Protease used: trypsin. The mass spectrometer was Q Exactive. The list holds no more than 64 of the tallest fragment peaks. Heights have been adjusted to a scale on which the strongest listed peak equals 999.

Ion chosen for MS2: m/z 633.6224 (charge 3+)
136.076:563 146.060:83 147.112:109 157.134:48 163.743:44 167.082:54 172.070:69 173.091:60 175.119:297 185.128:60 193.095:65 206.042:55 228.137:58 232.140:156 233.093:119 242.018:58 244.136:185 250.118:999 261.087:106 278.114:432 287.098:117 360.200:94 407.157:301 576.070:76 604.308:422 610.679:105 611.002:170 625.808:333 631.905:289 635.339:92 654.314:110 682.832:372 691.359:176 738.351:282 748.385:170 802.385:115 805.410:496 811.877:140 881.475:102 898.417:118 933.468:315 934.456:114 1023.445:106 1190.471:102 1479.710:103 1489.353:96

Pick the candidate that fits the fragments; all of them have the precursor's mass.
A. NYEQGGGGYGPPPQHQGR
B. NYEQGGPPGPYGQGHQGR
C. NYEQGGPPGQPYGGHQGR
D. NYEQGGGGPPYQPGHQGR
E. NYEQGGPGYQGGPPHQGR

Option E, NYEQGGPGYQGGPPHQGR. b and y ions with a match: 8 for A, 8 for B, 8 for C, 8 for D and 12 for E.

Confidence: firm
Ion assignments: Imm-Y 136.076 | y1 175.119 | y2 232.140 | a2 250.118 | b2-NH3 261.087 | b2 278.114 | y3 360.200 | b3 407.157 | y12++ 625.808 | y13++ 654.314 | y14++ 682.832 | y6 691.359 | y15-NH3++ 738.351 | y7 748.385 | y16-H2O++ 802.385 | y8 805.410 | y9 933.468 | b12-H2O 1190.471